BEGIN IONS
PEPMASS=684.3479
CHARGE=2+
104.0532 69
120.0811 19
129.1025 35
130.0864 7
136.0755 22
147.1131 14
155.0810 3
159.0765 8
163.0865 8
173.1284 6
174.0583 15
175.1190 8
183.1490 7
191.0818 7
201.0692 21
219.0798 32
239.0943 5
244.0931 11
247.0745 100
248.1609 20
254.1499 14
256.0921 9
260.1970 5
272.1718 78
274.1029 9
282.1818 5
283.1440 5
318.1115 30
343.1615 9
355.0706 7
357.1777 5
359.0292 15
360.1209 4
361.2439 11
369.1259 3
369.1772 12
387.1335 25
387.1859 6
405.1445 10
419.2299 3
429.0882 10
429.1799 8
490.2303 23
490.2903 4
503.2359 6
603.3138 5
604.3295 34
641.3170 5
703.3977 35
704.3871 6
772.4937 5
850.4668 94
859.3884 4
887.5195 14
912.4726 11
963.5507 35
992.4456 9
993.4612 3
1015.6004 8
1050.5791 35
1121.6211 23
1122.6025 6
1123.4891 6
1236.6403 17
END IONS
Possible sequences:
* MDASLFVNEITK - 0.99
Mods: none
Chemical formula: C60H98N14O20S
Bond coverage: 11 of 11
Source protein: Peptidase M3A/M3B catalytic domain-containing protein (NVIE_007480, A0A060HN31)
Species: Nitrososphaera viennensis
Measured neutral mass: 1366.681 Da
Order not fixed by the main ion series: none
Peaks accounted for:
y1	147.1131
y2	248.1609
y3	361.2439
y4	490.2903
y5	604.3295
y6	703.3977
y7	850.4668
y8	963.5507
y9	1050.5791
y10	1121.6211
y11	1236.6403
b2	247.0745
b3	318.1115
b4	405.1445
y1-H2O	129.1025
y1-NH3	130.0864
b4-H2O	387.1335
a2	219.0798
int(AS)	159.0765
int(NE)	244.0931
int(DAS-H2O)	256.0921
int(DAS)	274.1029
int(VNE)	343.1615
int(NEI)	357.1777
int(DASL)	387.1859
int(ASLF)	419.2299
int(FVNE)	490.2303
Imm-M	104.0532
Imm-F	120.0811

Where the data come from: The sample analysed here came from Nitrososphaera viennensis EN76. Sample details: strain: EN76; material: cells; treatment: copper limitation (TETA chelator); time: 13 days; extract: TRIzol protein extract. Proteolysis: trypsin. Instrument: Q Exactive Plus. Multiply charged fragments may be listed at their singly charged m/z, since the data were charge-deconvoluted.